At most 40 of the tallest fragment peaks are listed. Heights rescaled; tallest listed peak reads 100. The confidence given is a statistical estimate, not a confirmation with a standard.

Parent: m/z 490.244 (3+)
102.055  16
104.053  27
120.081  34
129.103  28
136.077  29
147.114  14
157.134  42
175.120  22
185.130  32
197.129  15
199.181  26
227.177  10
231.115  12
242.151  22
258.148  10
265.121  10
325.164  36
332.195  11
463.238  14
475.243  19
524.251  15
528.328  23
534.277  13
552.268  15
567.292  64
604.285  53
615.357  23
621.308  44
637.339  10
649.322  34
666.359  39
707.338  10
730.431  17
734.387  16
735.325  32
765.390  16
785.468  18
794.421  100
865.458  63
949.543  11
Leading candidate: RGNFEMLSAMGQK
Confidence: confident, 99%
Modifications: none | Formula: C61H101N19O19S2 | Theoretical neutral mass: 1467.6963 Da | Explained intensity: 33% | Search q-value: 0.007 | Source protein: Riboflavin biosynthesis protein (C3Y92_17335, A0A4P6I4J4) | Residues: 133-145 | Measured neutral mass: 1467.710 Da
Ions assigned:
immonium E: 102.055
immonium M: 104.053
immonium F: 120.081
y(1)-H2O: 129.103
y(1): 147.114
y(2)-NH3: 258.148
y(3): 332.195
y(4): 463.238
b(4): 475.243
y(5): 534.277
b(5): 604.285
y(6): 621.308
a(6): 707.338
y(7): 734.387
b(6): 735.325
Likely co-fragmented peptide: IAGAVGFSTR (2+, m/z 489.78): y(1) 175.120, b(2) 185.130, b(3) 242.151, y(5) 567.292, y(6) 666.359, y(8) 794.421, y(9) 865.458

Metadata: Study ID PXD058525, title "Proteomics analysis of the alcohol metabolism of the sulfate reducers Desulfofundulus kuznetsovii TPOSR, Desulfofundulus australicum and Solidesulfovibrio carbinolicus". Recorded for this sample: material: cells; genotype: wild type; treatment: electron donor: methanol; dose: 20 mM; medium: sulfate basal medium with cobalt and vitamin B12; time: mid-exponential phase. Digest: trypsin. Which instrument and fragmentation? Orbitrap Exploris 480 and HCD.